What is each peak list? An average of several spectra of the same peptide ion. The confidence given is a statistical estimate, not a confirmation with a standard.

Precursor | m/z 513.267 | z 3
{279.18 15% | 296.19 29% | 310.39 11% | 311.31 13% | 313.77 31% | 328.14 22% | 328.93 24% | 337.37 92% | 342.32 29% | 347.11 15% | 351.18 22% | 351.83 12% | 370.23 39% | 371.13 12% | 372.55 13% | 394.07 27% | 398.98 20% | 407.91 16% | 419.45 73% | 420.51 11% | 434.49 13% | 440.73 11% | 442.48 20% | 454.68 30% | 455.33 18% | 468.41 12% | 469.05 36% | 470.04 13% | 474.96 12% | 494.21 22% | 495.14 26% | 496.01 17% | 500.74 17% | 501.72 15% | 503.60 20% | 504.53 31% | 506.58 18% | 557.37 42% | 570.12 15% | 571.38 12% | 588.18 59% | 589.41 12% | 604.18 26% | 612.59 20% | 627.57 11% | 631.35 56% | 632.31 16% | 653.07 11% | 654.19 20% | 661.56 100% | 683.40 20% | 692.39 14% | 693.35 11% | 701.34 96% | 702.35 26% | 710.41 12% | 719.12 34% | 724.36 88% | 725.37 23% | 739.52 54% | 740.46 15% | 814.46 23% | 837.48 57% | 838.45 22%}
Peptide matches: {"TDKNEIIS[Phospho]PLLSK": 0.99}
Molecular formula: C64H113N16O25P
Bond coverage: 6 of 12
Peak assignments:
{279.18 15% ? | 296.19 29% ? | 310.39 11% ? | 311.31 13% ? | 313.77 31% y6-H3PO4^2 | 328.14 22% b3-NH3 | 328.93 24% ? | 337.37 92% ? | 342.32 29% ? | 347.11 15% ? | 351.18 22% b6^2 | 351.83 12% ? | 370.23 39% y7-H3PO4^2 | 371.13 12% ? | 372.55 13% ? | 394.07 27% ? | 398.98 20% ? | 407.91 16% b7^2 | 419.45 73% y7^2 | 420.51 11% ? | 434.49 13% ? | 440.73 11% ? | 442.48 20% ? | 454.68 30% ? | 455.33 18% ? | 468.41 12% ? | 469.05 36% ? | 470.04 13% ? | 474.96 12% ? | 494.21 22% ? | 495.14 26% ? | 496.01 17% ? | 500.74 17% ? | 501.72 15% ? | 503.60 20% ? | 504.53 31% ? | 506.58 18% ? | 557.37 42% y5 | 570.12 15% ? | 571.38 12% ? | 588.18 59% b5 | 589.41 12% ? | 604.18 26% ? | 612.59 20% ? | 627.57 11% ? | 631.35 56% ? | 632.31 16% ? | 653.07 11% ? | 654.19 20% ? | 661.56 100% y11^2 | 683.40 20% ? | 692.39 14% ? | 693.35 11% ? | 701.34 96% b6 | 702.35 26% b6 iso1 | 710.41 12% ? | 719.12 34% y12^2 | 724.36 88% y6 | 725.37 23% y6 iso1 | 739.52 54% ? | 740.46 15% ? | 814.46 23% b7 | 837.48 57% y7 | 838.45 22% y7 iso1}

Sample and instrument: In terms of species, the sample is from Plasmodium falciparum. Ions fragmented via CID. Fragments were measured at unit resolution, so match them within 0.5 m/z.